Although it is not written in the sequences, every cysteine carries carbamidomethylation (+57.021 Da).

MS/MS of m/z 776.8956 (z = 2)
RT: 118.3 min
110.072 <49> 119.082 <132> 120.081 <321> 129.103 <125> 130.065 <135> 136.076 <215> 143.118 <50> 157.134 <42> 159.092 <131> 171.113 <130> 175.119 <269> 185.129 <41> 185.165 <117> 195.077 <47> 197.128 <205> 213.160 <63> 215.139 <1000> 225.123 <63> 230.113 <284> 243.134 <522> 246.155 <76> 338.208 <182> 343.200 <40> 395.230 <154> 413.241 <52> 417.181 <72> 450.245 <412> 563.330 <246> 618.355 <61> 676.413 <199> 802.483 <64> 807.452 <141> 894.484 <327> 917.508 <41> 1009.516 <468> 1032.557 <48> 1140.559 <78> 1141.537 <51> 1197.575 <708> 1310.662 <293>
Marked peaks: 120.081 imm(F) | 143.118 internal LG-CO | 171.113 internal LG | 175.119 y1+ | 215.139 a2+ | 225.123 b2-H2O+ | 243.134 b2+ | 246.155 y2+ | 338.208 b3-H2O+ | 395.230 b4-H2O+ | 413.241 b4+ | 417.181 internal LGMD | 450.245 y4+ | 563.330 y5+ | 676.413 y6+ | 807.452 y7+ | 894.484 y8+ | 1009.516 y9+ | 1140.559 y10+ | 1197.575 y11+ | 1310.662 y12+
Best hit: EILGMDSMLIGFAR
Confidence: 99%
Modifications: none
Formula: C68H113N17O20S2
Calculated mass: 1551.7789 Da
Precursor error: -1.5 ppm
Cleavages seen: 11 of 13
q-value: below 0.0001
Source protein: Peptidase M20 (Pden_1823, A1B326)
Protein's organism: Paracoccus denitrificans
Observed mass: 1551.777 Da

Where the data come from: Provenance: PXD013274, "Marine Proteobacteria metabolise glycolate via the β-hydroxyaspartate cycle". Species of origin: Paracoccus denitrificans PD1222. Experimental condition: strain: PD1222; material: cells; time: mid-exponential phase; extract: SDS lysate, tryptic peptides (SP3). Proteolysis was carried out with trypsin. MS instrument: Q Exactive.